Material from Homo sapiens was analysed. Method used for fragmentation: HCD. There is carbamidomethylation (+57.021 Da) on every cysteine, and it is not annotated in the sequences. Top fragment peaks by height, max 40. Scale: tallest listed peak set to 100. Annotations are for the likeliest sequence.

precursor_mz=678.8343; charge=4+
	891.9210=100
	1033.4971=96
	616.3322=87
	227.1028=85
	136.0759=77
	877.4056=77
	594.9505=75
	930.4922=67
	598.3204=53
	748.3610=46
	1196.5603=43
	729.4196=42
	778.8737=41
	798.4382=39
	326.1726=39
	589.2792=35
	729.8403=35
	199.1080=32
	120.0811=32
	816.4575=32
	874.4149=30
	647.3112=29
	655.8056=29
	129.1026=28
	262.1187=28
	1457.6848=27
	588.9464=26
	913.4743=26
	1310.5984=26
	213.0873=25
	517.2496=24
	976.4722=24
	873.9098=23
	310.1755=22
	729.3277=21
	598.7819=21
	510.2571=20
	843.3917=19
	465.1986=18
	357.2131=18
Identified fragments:
891.9210 → y(15)^2
1033.4971 → y(9)
616.3322 → b(6)
227.1028 → b(2)-NH3
136.0759 → imm Y
877.4056 → y(7)
594.9505 → y(15)^3
930.4922 → b(9)
598.3204 → b(6)-H2O
748.3610 → y(6)
1196.5603 → y(10)
729.4196 → b(7)
778.8737 → y(13)^2
798.4382 → b(8)-H2O
326.1726 → int PEV
120.0811 → imm F
816.4575 → b(8)
647.3112 → y(5)
655.8056 → y(11)^2
129.1026 → y(1)-H2O
262.1187 → int FN
1457.6848 → y(12)
913.4743 → b(9)-NH3
1310.5984 → y(11)
517.2496 → y(9)^2
976.4722 → y(8)
310.1755 → y(2)
729.3277 → y(12)^2
598.7819 → y(10)^2
510.2571 → y(4)
843.3917 → y(14)^2
357.2131 → b(3)
Top hit: KDITGTLSNPEVFNYGVETHEAYK (0.99)
Mass error: +0.1 ppm
Cleavages seen: 17 of 23
Species: Homo sapiens
Observed mass: 2711.308 Da
Order not shown by the fragments: K1-I3, T4-T6, E21-A22, Y23-K24